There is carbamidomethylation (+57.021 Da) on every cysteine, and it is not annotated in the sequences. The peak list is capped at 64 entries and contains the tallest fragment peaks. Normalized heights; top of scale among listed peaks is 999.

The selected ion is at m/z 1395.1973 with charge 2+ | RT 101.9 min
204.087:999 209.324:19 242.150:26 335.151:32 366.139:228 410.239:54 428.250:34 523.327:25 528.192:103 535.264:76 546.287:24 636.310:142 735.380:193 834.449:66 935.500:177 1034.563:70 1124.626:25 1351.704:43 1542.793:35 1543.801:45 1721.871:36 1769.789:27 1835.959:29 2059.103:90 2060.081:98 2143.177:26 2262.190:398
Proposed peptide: GIASVLQELN(HexNAc2Hex2)VTVVTSLCR
Reliability: fairly confident, 90%
Cleavages seen: 9 of 18
Protein: Neutrophil elastase (ELANE, P08246)
Location: 164-182
Species: Homo sapiens
Residues the ladder does not order: G1-A3, S4-V5, L6-N10, S16-L17, C18-R19
Peak annotations:
335.15  y(2)
535.26  y(4)
636.31  y(5)
735.38  y(6)
834.45  y(7)
935.50  y(8)
1034.56  y(9)
242.15  b(3)
428.25  b(5)
1124.63  b(11)
410.24  b(5)-H2O
523.33  b(6)-H2O
204.09  HexNAc
366.14  HexHexNAc
528.19  Hex2HexNAc
2059.10  Y0
2262.19  Y1

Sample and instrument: Sample organism: Homo sapiens. Conditions of this sample: material: wound fluid; clinical group: fingertip amputation wound; treatment: silicone finger cap. enzyme=trypsin. Instrument for these spectra: Q Exactive HF.